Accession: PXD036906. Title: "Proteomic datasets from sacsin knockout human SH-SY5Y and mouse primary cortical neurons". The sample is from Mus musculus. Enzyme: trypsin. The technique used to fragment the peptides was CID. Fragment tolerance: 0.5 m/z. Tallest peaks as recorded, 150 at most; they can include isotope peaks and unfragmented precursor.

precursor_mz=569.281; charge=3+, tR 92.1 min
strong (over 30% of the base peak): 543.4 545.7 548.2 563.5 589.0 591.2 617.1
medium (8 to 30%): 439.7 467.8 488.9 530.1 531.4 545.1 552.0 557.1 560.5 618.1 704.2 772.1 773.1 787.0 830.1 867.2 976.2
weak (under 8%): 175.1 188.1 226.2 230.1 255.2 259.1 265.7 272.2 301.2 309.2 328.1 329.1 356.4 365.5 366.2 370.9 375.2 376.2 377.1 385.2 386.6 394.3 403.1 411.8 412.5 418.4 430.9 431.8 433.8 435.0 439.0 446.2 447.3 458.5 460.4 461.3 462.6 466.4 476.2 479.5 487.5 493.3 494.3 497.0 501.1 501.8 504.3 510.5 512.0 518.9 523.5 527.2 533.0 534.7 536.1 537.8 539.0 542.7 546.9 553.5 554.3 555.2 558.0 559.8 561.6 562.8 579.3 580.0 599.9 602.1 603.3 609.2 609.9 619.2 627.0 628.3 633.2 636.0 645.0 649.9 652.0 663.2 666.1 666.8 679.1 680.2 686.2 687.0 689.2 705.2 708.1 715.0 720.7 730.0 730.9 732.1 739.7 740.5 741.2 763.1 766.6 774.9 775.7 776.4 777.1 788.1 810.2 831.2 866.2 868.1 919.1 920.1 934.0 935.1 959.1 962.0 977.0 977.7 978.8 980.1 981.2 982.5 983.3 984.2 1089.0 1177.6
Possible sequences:
  (tmt)-ESYYFGLSPEER | secure
Chemical formula: C75[13C]4H113N16[15N]O25
Calculated monoisotopic mass: 1704.8198 Da
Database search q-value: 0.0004
Protein: OTU domain-containing protein 4 (Otud4, B2RRE7)
Position in protein: 435-446
Protein's organism: Mus musculus
Measured neutral mass: 1704.821 Da
Residues whose order the peaks leave open: E1-Y4, P9-R12
Peak labels:
  394.3 y7 2+
  467.8 y8 2+
  488.9 b6 2+
  530.1 y4
  545.7 b7 2+
  563.5 precursor-H2O 3+
  589.0 b8 2+
  591.2 b3-H2O
  617.1 y5
  618.1 y5 M+1
  772.1 b4
  787.0 y7
  788.1 y7 M+1
  919.1 b5
  976.2 b6